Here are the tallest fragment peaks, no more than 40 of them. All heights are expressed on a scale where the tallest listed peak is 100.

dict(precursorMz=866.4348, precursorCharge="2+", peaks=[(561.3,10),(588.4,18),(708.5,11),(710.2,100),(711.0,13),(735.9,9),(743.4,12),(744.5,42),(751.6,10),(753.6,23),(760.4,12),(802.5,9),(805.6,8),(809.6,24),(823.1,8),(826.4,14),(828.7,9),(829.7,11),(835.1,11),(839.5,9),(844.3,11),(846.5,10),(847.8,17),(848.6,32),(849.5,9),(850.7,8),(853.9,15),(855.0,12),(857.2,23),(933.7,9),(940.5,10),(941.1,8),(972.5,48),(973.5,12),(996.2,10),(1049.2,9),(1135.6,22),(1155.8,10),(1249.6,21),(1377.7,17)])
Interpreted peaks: 561.3 = y5, 708.5 = y6 +F, 809.6 = y7 +T, 972.5 = y8 +Y, 1135.6 = y9 +Y, 1249.6 = y10 +N, 1377.7 = y11 +Q, 753.6 = y12^2 +Q, 760.4 = b6, 744.5 = y12-H2O^2, 743.4 = b6-NH3, 973.5 = y8 13C
Best match: LLQQNYYTFEVDAK
Estimated probability: 99%
Also possible: -
Mods: none
Formula: C80H118N18O25
Intensity explained: 37%
Backbone bonds with an ion: 8 of 13
Residues the ladder does not order: E10-K14

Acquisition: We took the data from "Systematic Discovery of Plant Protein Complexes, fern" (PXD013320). Species sampled: Ceratopteris richardii. Recorded for this sample: run type: fraction series; material: frond extract; extract: native extract, size exclusion chromatography. Protease used: trypsin. Instrument: Orbitrap Fusion. Expect fragment mass errors of up to 0.5 m/z.